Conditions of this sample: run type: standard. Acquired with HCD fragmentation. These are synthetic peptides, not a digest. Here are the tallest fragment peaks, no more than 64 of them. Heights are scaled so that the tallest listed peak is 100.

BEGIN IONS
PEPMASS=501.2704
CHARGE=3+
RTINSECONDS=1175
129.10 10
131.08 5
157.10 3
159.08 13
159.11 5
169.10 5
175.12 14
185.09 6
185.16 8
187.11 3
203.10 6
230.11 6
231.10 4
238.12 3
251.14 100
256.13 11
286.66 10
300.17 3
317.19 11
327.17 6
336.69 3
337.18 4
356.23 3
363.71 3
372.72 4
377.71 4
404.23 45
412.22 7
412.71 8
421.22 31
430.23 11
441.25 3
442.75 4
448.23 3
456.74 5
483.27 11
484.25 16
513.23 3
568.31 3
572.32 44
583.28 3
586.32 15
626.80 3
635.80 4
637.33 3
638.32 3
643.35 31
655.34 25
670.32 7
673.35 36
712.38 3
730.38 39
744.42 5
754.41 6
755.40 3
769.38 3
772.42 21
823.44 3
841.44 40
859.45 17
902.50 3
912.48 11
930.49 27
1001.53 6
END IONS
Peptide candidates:
1) KLNTESVSAAPSAAR | very high
Formula: C62H108N20O23 | Calculated mass: 1500.7896 Da | Matched intensity: 89% | Backbone bonds with an ion: 10 of 14 | Stretches of unproven order: K1-N3, T4-E5
Ions assigned: 131.08 (SA-CO internal), 157.10 (PS-CO internal), 159.08 (SA internal), 159.11 (SV-CO internal), 169.10 (AP internal), 175.12 (y(1)), 185.09 (PS internal), 187.11 (SV internal), 203.10 (TE-CO internal), 230.11 (SAA internal), 231.10 (TE internal), 238.12 (APS-H2O internal), 251.14 (y(5)++), 256.13 (APS internal), 286.66 (y(6)++), 300.17 (y(3)-NH3), 317.19 (y(3)), 327.17 (SAAP internal), 337.18 (b(6)++), 356.23 (b(3)), 377.71 (b(7)-H2O++), 404.23 (y(4)), 421.22 (b(8)-H2O++), 430.23 (b(8)++), 456.74 (b(9)-H2O++), 483.27 (y(5)-H2O), 484.25 (y(5)-NH3), 568.31 (b(5)-H2O), 572.32 (y(6)), 586.32 (b(5)), 643.35 (y(7)), 655.34 (b(6)-H2O), 673.35 (b(6)), 712.38 (y(8)-H2O), 730.38 (y(8)), 744.42 (a(7)), 754.41 (b(7)-H2O), 772.42 (b(7)), 841.44 (b(8)-H2O), 859.45 (b(8)), 902.50 (a(9)), 912.48 (b(9)-H2O), 930.49 (b(9)), 1001.53 (b(10))